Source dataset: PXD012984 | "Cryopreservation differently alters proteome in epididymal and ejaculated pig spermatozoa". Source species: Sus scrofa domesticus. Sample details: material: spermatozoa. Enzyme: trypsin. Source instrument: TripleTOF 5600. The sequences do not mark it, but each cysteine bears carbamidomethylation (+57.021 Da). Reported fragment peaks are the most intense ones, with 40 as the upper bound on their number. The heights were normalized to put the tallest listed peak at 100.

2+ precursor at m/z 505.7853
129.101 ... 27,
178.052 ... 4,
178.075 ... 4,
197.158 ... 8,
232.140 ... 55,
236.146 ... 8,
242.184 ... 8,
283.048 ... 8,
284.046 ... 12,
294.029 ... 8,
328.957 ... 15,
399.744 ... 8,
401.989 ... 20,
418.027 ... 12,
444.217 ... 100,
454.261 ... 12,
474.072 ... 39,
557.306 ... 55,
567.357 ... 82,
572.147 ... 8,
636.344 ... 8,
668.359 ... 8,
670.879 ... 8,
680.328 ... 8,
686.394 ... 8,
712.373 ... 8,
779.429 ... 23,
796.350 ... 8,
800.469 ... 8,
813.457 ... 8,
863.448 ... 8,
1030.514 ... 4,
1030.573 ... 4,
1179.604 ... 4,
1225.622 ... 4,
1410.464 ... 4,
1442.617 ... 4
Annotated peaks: 232.140 [y2], 444.217 [y4], 557.306 [y5], 399.744 [y7 2+], 454.261 [b4], 567.357 [b5], 779.429 [b7], 242.184 [internal-LK]
What it could be:
1. (-17.03)-QTLKLPDGR | almost certain, 99%
PTMs: cyclisation to pyroglutamate on the N-terminus
Chemical formula: C44H75N13O14
Share of listed intensity explained: 56%
Backbone bonds with an ion: 4 of 8
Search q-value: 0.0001
Precursor neutral mass: 1009.556 Da
Residues whose order the peaks leave open: Q1-T2, L3-K4, P6-D7, G8-R9